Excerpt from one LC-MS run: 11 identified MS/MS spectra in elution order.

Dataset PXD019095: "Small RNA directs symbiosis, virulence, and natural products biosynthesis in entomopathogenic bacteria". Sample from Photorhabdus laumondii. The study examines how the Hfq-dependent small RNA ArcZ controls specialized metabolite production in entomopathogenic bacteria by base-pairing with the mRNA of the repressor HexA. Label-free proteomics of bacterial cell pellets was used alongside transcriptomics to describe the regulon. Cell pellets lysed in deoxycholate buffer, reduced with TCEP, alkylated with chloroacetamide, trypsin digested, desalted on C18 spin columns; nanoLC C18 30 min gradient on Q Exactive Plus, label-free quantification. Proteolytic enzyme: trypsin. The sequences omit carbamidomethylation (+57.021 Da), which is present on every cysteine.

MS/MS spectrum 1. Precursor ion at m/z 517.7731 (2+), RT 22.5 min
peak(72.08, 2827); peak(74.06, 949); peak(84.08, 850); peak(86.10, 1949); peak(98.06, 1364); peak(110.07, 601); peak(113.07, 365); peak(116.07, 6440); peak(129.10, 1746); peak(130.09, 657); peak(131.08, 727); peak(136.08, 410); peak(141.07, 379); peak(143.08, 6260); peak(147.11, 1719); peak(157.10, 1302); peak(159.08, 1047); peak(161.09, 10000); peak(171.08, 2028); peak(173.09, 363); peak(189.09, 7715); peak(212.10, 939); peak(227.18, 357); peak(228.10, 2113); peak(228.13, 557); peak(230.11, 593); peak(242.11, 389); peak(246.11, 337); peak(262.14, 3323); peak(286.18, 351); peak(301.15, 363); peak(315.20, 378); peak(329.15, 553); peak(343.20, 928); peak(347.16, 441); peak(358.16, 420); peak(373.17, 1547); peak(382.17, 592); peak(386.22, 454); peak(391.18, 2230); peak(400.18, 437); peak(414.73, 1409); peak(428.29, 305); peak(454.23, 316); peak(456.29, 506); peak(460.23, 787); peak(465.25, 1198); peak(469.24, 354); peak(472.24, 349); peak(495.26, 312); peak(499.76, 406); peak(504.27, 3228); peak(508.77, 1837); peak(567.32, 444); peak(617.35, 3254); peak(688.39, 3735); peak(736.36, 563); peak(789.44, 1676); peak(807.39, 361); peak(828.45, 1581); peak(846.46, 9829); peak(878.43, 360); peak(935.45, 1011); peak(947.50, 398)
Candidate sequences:
- STGTALLEDK (near certain, 99%)
Chemical formula: C43H75N11O18 | Precursor mass error: +2.4 ppm | Neutral mass: 1033.532 Da
Peak identities: 147.11 [y1+], 262.14 [y2+], 391.18 [y3+], 504.27 [y4+], 617.35 [y5+], 688.39 [y6+], 789.44 [y7+], 846.46 [y8+], 189.09 [b2+], 246.11 [b3+], 347.16 [b4+], 129.10 [y1-H2O+], 130.09 [y1-NH3+], 373.17 [y3-H2O+], 386.22 [y7-H2O++], 828.45 [y8-H2O+], 414.73 [y8-H2O++], 465.25 [y9-H2O++], 171.08 [b2-H2O+], 228.10 [b3-H2O+], 329.15 [b4-H2O+], 400.18 [b5-H2O+], 161.09 [a2+], 508.77 [parent-H2O++], 131.08 [int. TG-CO], 141.07 [int. TG-H2O], 159.08 [int. TG], 173.09 [int. TA], 212.10 [int. GTA-H2O], 227.18 [int. LL], 230.11 [int. GTA], 286.18 [int. TAL], 343.20 [int. GTAL], 358.16 [int. LED], 74.06 [Imm-T], 84.08 [Imm-K-NH3], 86.10 [Imm-L/I]

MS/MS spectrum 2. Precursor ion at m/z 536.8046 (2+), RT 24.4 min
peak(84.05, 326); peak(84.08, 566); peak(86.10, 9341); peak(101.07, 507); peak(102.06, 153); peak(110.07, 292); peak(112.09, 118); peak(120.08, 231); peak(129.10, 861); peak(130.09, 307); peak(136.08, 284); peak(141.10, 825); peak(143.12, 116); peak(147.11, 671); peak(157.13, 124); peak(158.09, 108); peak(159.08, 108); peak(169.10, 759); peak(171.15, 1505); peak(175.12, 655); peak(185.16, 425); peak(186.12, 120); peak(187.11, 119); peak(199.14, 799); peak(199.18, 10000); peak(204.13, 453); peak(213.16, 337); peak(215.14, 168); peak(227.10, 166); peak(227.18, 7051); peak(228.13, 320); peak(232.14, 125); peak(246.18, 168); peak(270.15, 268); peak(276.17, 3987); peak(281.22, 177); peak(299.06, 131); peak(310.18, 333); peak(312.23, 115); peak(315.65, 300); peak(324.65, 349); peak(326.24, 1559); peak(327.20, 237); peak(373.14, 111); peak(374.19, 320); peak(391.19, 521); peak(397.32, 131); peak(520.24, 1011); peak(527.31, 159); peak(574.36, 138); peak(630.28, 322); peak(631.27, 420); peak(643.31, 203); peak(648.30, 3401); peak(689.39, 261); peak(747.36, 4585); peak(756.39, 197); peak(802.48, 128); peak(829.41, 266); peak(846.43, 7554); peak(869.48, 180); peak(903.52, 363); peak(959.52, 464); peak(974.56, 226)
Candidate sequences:
- LIVVQEDTR (near certain, 99%)
Chemical formula: C46H81N13O16 | Precursor mass error: +2.1 ppm | Neutral mass: 1071.595 Da
Peak identities: 175.12 [y1+], 276.17 [y2+], 391.19 [y3+], 520.24 [y4+], 648.30 [y5+], 324.65 [y5++], 747.36 [y6+], 374.19 [y6++], 846.43 [y7+], 959.52 [y8+], 227.18 [b2+], 326.24 [b3+], 158.09 [y1-NH3+], 630.28 [y5-H2O+], 631.27 [y5-NH3+], 315.65 [y5-H2O++], 829.41 [y7-NH3+], 199.18 [a2+], 171.15 [int. VV-CO], 185.16 [int. IV-CO], 199.14 [int. VV], 213.16 [int. IV], 228.13 [int. VQ], 312.23 [int. IVV], 327.20 [int. VVQ], 373.14 [int. QED], 84.05 [Imm-E-H2O], 86.10 [Imm-L/I], 101.07 [Imm-Q], 102.06 [Imm-E], 112.09 [Imm-R-NH3]

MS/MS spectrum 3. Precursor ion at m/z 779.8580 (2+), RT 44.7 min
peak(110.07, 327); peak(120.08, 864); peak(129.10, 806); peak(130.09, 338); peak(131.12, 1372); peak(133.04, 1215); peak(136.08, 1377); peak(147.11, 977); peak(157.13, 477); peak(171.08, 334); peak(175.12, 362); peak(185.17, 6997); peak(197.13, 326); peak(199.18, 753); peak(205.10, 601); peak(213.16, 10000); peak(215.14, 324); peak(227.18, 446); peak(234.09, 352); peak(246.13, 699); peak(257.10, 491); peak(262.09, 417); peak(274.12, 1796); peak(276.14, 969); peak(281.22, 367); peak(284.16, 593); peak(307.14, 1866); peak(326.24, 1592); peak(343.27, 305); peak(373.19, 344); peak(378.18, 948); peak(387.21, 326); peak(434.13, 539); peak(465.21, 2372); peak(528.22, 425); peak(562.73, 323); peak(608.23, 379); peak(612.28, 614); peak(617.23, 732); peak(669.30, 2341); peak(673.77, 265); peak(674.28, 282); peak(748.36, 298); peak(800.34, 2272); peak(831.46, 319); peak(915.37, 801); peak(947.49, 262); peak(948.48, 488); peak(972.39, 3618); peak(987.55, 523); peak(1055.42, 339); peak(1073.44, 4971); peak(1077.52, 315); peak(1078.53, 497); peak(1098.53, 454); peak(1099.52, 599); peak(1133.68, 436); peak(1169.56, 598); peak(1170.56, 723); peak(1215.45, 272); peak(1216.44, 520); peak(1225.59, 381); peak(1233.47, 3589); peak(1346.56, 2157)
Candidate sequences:
- VLLCTGDMGFSACK (near certain, 99%)
Chemical formula: C65H107N17O21S3 | Precursor mass error: +1.6 ppm | Neutral mass: 1557.701 Da
Peak identities: 147.11 [y1+], 307.14 [y2+], 378.18 [y3+], 465.21 [y4+], 612.28 [y5+], 669.30 [y6+], 800.34 [y7+], 915.37 [y8+], 972.39 [y9+], 1073.44 [y10+], 1233.47 [y11+], 617.23 [y11++], 1346.56 [y12+], 213.16 [b2+], 326.24 [b3+], 129.10 [y1-H2O+], 130.09 [y1-NH3+], 1055.42 [y10-H2O+], 528.22 [y10-H2O++], 1215.45 [y11-H2O+], 1216.44 [y11-NH3+], 608.23 [y11-H2O++], 185.17 [a2+], 199.18 [int. LL-CO], 205.10 [int. GF], 227.18 [int. LL], 234.09 [int. CT-CO], 246.13 [int. LC-CO], 262.09 [int. CT], 274.12 [int. LC], 387.21 [int. LLC], 434.13 [int. CTGD], 120.08 [Imm-F], 133.04 [Imm-C(cam)]

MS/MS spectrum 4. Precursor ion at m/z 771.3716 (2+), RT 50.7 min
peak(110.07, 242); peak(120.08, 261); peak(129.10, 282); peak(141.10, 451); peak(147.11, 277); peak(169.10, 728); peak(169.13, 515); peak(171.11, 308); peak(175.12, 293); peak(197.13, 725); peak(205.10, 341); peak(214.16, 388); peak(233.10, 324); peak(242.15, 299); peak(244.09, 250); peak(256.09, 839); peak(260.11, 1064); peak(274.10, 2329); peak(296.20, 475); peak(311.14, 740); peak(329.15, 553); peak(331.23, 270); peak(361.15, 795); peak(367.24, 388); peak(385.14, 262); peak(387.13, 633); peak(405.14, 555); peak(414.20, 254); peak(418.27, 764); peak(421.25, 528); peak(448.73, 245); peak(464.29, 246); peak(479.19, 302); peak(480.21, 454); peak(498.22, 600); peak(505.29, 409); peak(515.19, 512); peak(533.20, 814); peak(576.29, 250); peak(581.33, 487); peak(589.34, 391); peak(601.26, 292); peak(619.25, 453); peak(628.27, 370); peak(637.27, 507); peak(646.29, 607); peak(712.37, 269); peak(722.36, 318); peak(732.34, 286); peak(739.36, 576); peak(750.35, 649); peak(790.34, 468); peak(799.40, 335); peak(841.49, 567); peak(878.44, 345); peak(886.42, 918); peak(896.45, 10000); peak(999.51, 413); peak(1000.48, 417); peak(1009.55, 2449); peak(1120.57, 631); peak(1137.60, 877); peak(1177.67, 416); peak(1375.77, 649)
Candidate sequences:
- GDTMQIPSMYSALK (near certain, 99%)
Chemical formula: C66H108N16O22S2 | Precursor mass error: +1.4 ppm | Neutral mass: 1540.729 Da
Peak identities: 147.11 [y1+], 331.23 [y3+], 418.27 [y4+], 581.33 [y5+], 712.37 [y6+], 799.40 [y7+], 896.45 [y8+], 448.73 [y8++], 1009.55 [y9+], 1137.60 [y10+], 274.10 [b3+], 405.14 [b4+], 533.20 [b5+], 646.29 [b6+], 129.10 [y1-H2O+], 878.44 [y8-H2O+], 1120.57 [y10-NH3+], 256.09 [b3-H2O+], 387.13 [b4-H2O+], 515.19 [b5-H2O+], 628.27 [b6-H2O+], 214.16 [int. QI-CO], 233.10 [int. TM], 242.15 [int. QI], 260.11 [int. MQ], 361.15 [int. TMQ], 479.19 [int. PSMY], 637.27 [int. PSMYSA]
Probable co-eluting peptide: FGQDEAAAPIVAPAPVVAPTPAPAPVVENKR, charge 4, m/z 770.67; its peaks: 175.12 [y1+], 205.10 [b2+], 790.34 [b8+], 841.49 [y7+], 1000.48 [b10+], 1177.67 [y11+], 1375.77 [y13+]

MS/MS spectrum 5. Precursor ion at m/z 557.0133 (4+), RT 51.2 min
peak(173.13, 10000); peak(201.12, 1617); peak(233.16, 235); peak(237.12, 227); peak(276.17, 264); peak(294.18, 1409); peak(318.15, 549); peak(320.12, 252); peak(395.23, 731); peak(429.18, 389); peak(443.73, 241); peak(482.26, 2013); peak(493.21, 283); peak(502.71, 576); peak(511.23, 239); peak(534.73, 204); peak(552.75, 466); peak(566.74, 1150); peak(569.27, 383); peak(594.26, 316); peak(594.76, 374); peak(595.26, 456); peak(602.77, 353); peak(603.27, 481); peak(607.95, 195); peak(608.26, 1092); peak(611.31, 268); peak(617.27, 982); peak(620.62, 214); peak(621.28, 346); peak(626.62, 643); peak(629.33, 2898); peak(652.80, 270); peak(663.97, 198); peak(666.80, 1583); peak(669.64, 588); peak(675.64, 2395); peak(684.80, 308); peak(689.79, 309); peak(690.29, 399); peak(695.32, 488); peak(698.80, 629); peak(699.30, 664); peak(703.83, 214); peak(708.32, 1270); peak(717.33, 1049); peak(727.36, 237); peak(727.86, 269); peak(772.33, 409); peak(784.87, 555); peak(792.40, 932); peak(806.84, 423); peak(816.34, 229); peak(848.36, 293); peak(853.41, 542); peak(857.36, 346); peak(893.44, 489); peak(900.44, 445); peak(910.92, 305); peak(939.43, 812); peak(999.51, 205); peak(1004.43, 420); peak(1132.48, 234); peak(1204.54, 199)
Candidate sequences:
- SLFGDHDRFEQTYFSTFK (near certain, 99%)
Chemical formula: C103H141N25O31 | Precursor mass error: +0.7 ppm | Neutral mass: 2224.024 Da
Peak identities: 294.18 [y2+], 395.23 [y3+], 482.26 [y4+], 629.33 [y5+], 792.40 [y6+], 893.44 [y7+], 727.36 [y11++], 784.87 [y12++], 853.41 [y13++], 569.27 [y13+++], 910.92 [y14++], 939.43 [y15++], 626.62 [y15+++], 675.64 [y16+++], 201.12 [b2+], 772.33 [b7+], 1204.54 [b10+], 602.77 [b10++], 666.80 [b11++], 717.33 [b12++], 276.17 [y2-H2O+], 611.31 [y5-H2O+], 594.26 [b10-NH3++], 708.32 [b12-H2O++], 173.13 [a2+], 320.12 [int. FGD], 594.76 [b10-NH3++ M+1], 595.26 [b10-NH3++ M+2], 603.27 [b10++ M+1], 727.86 [y11++ M+1]

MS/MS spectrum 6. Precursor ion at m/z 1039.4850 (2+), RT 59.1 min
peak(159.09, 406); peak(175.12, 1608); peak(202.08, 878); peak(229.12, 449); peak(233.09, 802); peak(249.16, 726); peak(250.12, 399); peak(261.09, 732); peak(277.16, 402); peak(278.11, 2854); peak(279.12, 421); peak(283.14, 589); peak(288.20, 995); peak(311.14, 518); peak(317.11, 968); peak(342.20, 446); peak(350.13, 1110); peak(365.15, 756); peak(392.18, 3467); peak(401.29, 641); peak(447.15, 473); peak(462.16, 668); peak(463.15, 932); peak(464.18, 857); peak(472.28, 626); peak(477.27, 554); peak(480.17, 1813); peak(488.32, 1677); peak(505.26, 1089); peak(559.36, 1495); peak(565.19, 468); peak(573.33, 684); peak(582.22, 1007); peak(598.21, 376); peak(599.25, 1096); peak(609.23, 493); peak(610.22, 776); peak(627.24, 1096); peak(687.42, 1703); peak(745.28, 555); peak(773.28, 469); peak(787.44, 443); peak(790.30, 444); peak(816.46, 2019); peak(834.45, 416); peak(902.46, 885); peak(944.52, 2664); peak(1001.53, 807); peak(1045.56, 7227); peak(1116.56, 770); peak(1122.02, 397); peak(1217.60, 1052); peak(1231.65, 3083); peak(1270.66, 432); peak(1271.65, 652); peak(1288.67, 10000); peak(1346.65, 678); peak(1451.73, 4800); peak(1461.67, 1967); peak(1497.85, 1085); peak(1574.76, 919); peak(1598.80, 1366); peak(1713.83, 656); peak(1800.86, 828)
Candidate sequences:
- YNSDFYGWTQEQASLLR (near certain, 99%)
Chemical formula: C94H132N24O30 | Precursor mass error: +0.6 ppm | Neutral mass: 2076.955 Da
Peak identities: 175.12 [y1+], 288.20 [y2+], 401.29 [y3+], 488.32 [y4+], 559.36 [y5+], 687.42 [y6+], 816.46 [y7+], 944.52 [y8+], 1045.56 [y9+], 1231.65 [y10+], 1288.67 [y11+], 1451.73 [y12+], 1598.80 [y13+], 1713.83 [y14+], 1800.86 [y15+], 278.11 [b2+], 365.15 [b3+], 480.17 [b4+], 627.24 [b5+], 790.30 [b6+], 1270.66 [y11-H2O+], 1271.65 [y11-NH3+], 261.09 [b2-NH3+], 462.16 [b4-H2O+], 463.15 [b4-NH3+], 609.23 [b5-H2O+], 610.22 [b5-NH3+], 773.28 [b6-NH3+], 250.12 [a2+], 599.25 [a5+], 202.08 [int. NS], 283.14 [int. FY-CO], 311.14 [int. FY], 317.11 [int. NSD], 350.13 [int. SDF], 464.18 [int. NSDF], 159.09 [Imm-W], 279.12 [b2+ M+1]
Probable co-eluting peptide: IYDLLDETDVDDVNQLAK, charge 2, m/z 1040.01; its peaks: 277.16 [b2+], 392.18 [b3+], 505.26 [b4+], 573.33 [y5+], 787.44 [y7+], 902.46 [y8+], 1001.53 [y9+], 1116.56 [y10+], 1217.60 [y11+], 1346.65 [y12+], 1461.67 [y13+], 1574.76 [y14+]

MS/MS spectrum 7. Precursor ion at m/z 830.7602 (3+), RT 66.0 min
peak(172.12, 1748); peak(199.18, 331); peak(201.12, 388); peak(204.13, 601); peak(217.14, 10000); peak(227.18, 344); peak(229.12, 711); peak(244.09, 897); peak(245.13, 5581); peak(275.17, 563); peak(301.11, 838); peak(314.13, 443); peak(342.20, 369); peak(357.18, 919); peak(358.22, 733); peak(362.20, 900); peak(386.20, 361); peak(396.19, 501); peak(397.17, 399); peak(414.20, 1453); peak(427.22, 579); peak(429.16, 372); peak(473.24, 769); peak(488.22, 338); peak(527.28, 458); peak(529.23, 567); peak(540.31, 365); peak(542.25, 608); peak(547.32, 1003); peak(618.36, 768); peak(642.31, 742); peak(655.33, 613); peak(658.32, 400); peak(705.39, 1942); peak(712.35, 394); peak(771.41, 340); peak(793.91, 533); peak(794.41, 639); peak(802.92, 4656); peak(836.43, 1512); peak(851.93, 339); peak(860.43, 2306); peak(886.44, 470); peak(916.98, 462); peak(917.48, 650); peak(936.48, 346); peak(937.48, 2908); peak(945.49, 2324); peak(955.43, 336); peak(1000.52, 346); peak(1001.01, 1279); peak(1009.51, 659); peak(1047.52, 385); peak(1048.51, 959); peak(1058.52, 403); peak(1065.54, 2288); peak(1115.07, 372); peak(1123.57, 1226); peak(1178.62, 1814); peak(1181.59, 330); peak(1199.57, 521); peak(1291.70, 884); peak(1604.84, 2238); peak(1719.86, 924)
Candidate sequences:
- MILDQGIDPSELLQTMSAGKSAGK (near certain, 99%)
Chemical formula: C105H180N28O37S2 | Precursor mass error: +3.3 ppm | Neutral mass: 2489.259 Da
Peak identities: 204.13 [y2+], 275.17 [y3+], 362.20 [y4+], 547.32 [y6+], 618.36 [y7+], 705.39 [y8+], 836.43 [y9+], 937.48 [y10+], 1065.54 [y11+], 1178.62 [y12+], 1291.70 [y13+], 1604.84 [y16+], 802.92 [y16++], 1719.86 [y17+], 860.43 [y17++], 916.98 [y18++], 945.49 [y19++], 1009.51 [y20++], 1123.57 [y22++], 245.13 [b2+], 358.22 [b3+], 473.24 [b4+], 658.32 [b6+], 771.41 [b7+], 886.44 [b8+], 1199.57 [b11+], 1047.52 [y11-H2O+], 1048.51 [y11-NH3+], 793.91 [y16-H2O++], 794.41 [y16-NH3++], 851.93 [y17-NH3++], 936.48 [y19-H2O++], 1000.52 [y20-H2O++], 1001.01 [y20-NH3++], 1058.52 [y21-NH3++], 1115.07 [y22-NH3++], 217.14 [a2+], 199.18 [int. IL-CO], 201.12 [int. LD-CO], 227.18 [int. IL], 229.12 [int. LD], 244.09 [int. DQ], 301.11 [int. DQG], 314.13 [int. PSE], 342.20 [int. ILD], 357.18 [int. LDQ], 414.20 [int. LDQG], 427.22 [int. PSEL], 429.16 [int. DPSE], 540.31 [int. PSELL], 917.48 [y18++ M+1]

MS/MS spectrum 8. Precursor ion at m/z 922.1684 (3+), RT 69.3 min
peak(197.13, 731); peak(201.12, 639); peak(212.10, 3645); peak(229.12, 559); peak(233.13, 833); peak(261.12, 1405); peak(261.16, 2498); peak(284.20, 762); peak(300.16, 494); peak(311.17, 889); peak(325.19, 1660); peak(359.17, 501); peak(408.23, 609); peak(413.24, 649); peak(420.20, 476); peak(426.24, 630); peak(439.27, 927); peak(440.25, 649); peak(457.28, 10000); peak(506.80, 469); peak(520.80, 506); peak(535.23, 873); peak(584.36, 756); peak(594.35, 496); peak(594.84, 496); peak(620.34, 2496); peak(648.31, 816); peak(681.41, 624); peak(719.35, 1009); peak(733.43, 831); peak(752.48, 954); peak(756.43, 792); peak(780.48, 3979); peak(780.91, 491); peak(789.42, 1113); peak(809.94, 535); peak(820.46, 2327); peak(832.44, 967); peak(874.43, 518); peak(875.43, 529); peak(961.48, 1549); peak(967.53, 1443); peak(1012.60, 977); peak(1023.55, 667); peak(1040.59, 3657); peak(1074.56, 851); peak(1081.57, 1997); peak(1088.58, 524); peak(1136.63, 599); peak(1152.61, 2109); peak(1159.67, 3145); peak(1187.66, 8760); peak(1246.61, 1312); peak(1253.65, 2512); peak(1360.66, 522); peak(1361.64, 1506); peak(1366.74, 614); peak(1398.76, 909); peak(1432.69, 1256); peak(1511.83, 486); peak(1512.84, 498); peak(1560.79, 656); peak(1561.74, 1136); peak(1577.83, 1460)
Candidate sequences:
- VTLNRPVPYFPNLTANFSLYPVNK (near certain, 99%)
Chemical formula: C131H198N32O34 | Precursor mass error: +3.1 ppm | Neutral mass: 2763.483 Da
Peak identities: 261.16 [y2+], 457.28 [y4+], 620.34 [y5+], 733.43 [y6+], 820.46 [y7+], 967.53 [y8+], 1081.57 [y9+], 1152.61 [y10+], 1253.65 [y11+], 1366.74 [y12+], 1577.83 [y14+], 789.42 [y14++], 201.12 [b2+], 584.36 [b5+], 681.41 [b6+], 780.48 [b7+], 439.27 [b8++], 1040.59 [b9+], 520.80 [b9++], 1187.66 [b10+], 1398.76 [b12+], 1511.83 [b13+], 756.43 [b13++], 440.25 [y4-NH3+], 780.91 [y14-NH3++], 752.48 [a7+], 1012.60 [a9+], 1159.67 [a10+], 197.13 [int. PV], 212.10 [int. PN], 233.13 [int. PY-CO], 261.12 [int. PY], 311.17 [int. PVN], 325.19 [int. PNL], 359.17 [int. FPN], 426.24 [int. PNLT], 1512.84 [b13+ M+1]

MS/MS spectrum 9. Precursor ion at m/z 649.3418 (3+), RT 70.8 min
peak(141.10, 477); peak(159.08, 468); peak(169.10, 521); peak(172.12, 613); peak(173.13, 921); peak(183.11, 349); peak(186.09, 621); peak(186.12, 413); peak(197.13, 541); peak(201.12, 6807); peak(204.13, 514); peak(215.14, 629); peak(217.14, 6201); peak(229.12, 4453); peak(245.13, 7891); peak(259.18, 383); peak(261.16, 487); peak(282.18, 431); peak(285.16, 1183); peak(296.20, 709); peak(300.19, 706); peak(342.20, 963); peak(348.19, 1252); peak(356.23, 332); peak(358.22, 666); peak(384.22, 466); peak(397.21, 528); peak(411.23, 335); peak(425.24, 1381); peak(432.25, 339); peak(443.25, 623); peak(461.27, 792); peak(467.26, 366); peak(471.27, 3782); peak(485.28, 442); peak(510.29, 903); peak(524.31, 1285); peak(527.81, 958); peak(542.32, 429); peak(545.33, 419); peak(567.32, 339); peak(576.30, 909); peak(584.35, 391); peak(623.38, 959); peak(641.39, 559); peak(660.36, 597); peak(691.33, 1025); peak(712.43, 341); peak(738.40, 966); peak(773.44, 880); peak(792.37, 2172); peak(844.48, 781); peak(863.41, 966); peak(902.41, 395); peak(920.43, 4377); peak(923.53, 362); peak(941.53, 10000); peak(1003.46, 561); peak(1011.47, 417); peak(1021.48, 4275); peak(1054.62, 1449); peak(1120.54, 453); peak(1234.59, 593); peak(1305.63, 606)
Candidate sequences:
- DLITVVANVTGATDDLSNK (near certain, 99%)
Chemical formula: C82H140N22O32 | Precursor mass error: +1.6 ppm | Neutral mass: 1945.004 Da
Peak identities: 261.16 [y2+], 348.19 [y3+], 461.27 [y4+], 576.30 [y5+], 691.33 [y6+], 792.37 [y7+], 863.41 [y8+], 920.43 [y9+], 1021.48 [y10+], 1120.54 [y11+], 1234.59 [y12+], 1305.63 [y13+], 229.12 [b2+], 342.20 [b3+], 443.25 [b4+], 542.32 [b5+], 641.39 [b6+], 712.43 [b7+], 1003.46 [y10-H2O+], 425.24 [b4-H2O+], 524.31 [b5-H2O+], 623.38 [b6-H2O+], 201.12 [a2+], 159.08 [int. TG], 186.09 [int. AN], 197.13 [int. IT-H2O], 215.14 [int. IT], 282.18 [int. TVV-H2O], 285.16 [int. VAN], 300.19 [int. TVV], 384.22 [int. VVAN]
Probable co-eluting peptide: MIIPALDLIDGK, charge 2, m/z 649.87; its peaks: 204.13 [y2+], 245.13 [b2+], 358.22 [b3+], 432.25 [y4+], 545.33 [y5+], 660.36 [y6+], 773.44 [y7+], 844.48 [y8+], 941.53 [y9+], 1054.62 [y10+]

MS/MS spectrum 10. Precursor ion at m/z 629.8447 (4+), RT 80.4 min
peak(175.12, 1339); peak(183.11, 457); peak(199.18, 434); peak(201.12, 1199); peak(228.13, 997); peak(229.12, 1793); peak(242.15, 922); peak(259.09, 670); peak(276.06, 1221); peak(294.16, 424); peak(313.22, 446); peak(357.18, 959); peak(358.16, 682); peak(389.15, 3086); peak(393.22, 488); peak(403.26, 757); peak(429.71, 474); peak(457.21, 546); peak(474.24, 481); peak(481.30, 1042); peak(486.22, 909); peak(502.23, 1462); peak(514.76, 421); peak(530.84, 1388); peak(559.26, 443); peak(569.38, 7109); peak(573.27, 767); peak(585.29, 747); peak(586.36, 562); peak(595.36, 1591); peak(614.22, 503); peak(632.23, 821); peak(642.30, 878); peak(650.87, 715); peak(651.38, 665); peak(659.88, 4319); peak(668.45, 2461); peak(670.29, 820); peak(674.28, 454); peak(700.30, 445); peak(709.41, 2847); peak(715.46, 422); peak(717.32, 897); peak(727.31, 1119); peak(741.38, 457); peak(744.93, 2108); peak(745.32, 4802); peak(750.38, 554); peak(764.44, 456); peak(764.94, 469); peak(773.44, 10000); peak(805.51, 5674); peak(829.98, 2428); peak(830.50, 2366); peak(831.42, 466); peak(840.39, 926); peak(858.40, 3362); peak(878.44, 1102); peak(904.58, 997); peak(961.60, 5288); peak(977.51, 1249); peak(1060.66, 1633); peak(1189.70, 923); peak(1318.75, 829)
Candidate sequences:
- CDLIADGIIGAVEEVGVHVPVVVR (near certain, 99%)
Chemical formula: C111H186N30O34S | Precursor mass error: +1.1 ppm | Neutral mass: 2515.350 Da
Peak identities: 175.12 [y1+], 569.38 [y5+], 668.45 [y6+], 805.51 [y7+], 403.26 [y7++], 904.58 [y8+], 961.60 [y9+], 481.30 [y9++], 1060.66 [y10+], 530.84 [y10++], 1189.70 [y11+], 595.36 [y11++], 1318.75 [y12+], 659.88 [y12++], 709.41 [y13++], 744.93 [y14++], 773.44 [y15++], 829.98 [y16++], 276.06 [b2+], 389.15 [b3+], 502.23 [b4+], 573.27 [b5+], 745.32 [b7+], 858.40 [b8+], 650.87 [y12-H2O++], 764.44 [y15-H2O++], 670.29 [b6-H2O+], 727.31 [b7-H2O+], 840.39 [b8-H2O+], 474.24 [a4+], 717.32 [a7+], 201.12 [int. DL-CO], 228.13 [int. GAV], 229.12 [int. DL], 242.15 [int. IGA], 259.09 [int. EE], 294.16 [int. GVH], 357.18 [int. IADG], 358.16 [int. VEE], 393.22 [int. VGVH], 651.38 [y12-H2O++ M+1], 764.94 [y15-H2O++ M+1]

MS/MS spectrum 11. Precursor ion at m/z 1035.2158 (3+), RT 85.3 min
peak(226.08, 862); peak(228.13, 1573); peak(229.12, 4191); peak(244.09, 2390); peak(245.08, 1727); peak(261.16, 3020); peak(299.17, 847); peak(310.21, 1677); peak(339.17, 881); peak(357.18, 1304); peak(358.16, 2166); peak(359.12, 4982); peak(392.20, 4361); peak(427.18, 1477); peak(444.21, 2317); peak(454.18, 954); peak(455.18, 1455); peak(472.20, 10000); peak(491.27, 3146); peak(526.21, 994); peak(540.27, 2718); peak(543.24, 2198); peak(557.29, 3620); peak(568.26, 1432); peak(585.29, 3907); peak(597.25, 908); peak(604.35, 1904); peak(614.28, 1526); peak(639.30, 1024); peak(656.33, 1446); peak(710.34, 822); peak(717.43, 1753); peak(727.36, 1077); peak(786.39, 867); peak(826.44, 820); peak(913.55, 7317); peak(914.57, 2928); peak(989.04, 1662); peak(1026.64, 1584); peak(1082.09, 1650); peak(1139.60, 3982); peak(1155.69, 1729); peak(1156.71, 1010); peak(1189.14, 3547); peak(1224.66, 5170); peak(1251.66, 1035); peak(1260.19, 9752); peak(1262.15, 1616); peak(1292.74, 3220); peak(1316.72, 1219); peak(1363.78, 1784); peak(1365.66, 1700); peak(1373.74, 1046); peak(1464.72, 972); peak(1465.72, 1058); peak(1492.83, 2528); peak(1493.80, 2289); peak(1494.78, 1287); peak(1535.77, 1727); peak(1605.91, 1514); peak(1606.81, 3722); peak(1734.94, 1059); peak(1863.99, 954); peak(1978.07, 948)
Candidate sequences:
- IDENIAAVDSVLEEIEAHEIPVLLVMNK (near certain, 99%)
Chemical formula: C137H227N33O46S | Precursor mass error: +3.1 ppm | Neutral mass: 3102.626 Da
Peak identities: 261.16 [y2+], 392.20 [y3+], 491.27 [y4+], 604.35 [y5+], 717.43 [y6+], 913.55 [y8+], 1026.64 [y9+], 1155.69 [y10+], 1292.74 [y11+], 1363.78 [y12+], 1492.83 [y13+], 1605.91 [y14+], 1734.94 [y15+], 1863.99 [y16+], 989.04 [y17++], 1082.09 [y19++], 1139.60 [y20++], 1189.14 [y21++], 1224.66 [y22++], 1260.19 [y23++], 1316.72 [y24++], 1373.74 [y25++], 229.12 [b2+], 358.16 [b3+], 472.20 [b4+], 585.29 [b5+], 656.33 [b6+], 727.36 [b7+], 826.44 [b8+], 1251.66 [y23-NH3++], 455.18 [b4-NH3+], 568.26 [b5-NH3+], 639.30 [b6-NH3+], 710.34 [b7-NH3+], 444.21 [a4+], 557.29 [a5+], 226.08 [int. EN-H2O], 228.13 [int. NI], 244.09 [int. EN], 245.08 [int. DE], 299.17 [int. NIA], 310.21 [int. IPV], 339.17 [int. ENI-H2O], 357.18 [int. ENI], 359.12 [int. DEN], 914.57 [y8+ M+1], 1156.71 [y10+ M+1]